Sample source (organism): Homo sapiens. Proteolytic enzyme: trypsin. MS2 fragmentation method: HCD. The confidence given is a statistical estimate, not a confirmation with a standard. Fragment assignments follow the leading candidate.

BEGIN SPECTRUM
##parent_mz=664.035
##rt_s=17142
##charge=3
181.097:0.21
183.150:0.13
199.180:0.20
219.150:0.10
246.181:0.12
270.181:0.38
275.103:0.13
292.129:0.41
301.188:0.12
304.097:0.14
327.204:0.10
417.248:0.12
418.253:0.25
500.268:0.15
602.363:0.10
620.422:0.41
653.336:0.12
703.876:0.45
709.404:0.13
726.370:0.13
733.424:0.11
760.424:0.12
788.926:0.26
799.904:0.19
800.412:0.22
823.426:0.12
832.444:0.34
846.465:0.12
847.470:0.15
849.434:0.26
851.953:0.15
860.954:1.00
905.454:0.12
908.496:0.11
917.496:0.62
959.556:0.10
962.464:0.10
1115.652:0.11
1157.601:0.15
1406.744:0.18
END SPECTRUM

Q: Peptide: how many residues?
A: Number of residues: 19.

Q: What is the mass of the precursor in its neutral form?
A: 1989.083 Da; that is (m/z − 1.00728) times 3.

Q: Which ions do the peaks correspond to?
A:
270.181,b2
327.204,b3
703.876,y13^2+
709.404,y6
726.370,b15-18^2+
760.424,y14^2+
788.926,y15^2+
832.444,y16^2+
846.465,y7
849.434,b17-18^2+
851.953,y17-18^2+
860.954,y17^2+
908.496,y18-18^2+
917.496,y18^2+
959.556,y8
1406.744,y13

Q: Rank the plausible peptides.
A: [Carbamyl]-ILGSGISSSSVLHGMVFKK - 99%